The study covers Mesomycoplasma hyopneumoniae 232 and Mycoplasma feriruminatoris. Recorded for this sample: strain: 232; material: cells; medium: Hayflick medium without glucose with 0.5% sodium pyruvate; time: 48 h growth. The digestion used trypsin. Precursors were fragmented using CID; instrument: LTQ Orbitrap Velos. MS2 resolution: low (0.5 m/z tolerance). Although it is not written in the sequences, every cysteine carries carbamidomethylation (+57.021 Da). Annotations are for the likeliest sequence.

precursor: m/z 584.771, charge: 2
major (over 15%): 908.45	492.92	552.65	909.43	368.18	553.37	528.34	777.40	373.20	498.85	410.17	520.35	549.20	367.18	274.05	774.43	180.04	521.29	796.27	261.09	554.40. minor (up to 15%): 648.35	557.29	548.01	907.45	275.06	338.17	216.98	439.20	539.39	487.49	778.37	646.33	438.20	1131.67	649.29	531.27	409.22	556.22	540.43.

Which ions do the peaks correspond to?
261.09 (b2) | 373.20 (y3) | 520.35 (y4) | 528.34 (y8(2+)) | 648.35 (y5) | 649.29 (b5) | 777.40 (y6) | 796.27 (b6) | 908.45 (y7) | 909.43 (y7 iso1)

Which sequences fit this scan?
LM[+15.9949]MEQFPEK (confidence 99%)

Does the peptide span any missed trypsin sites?
No.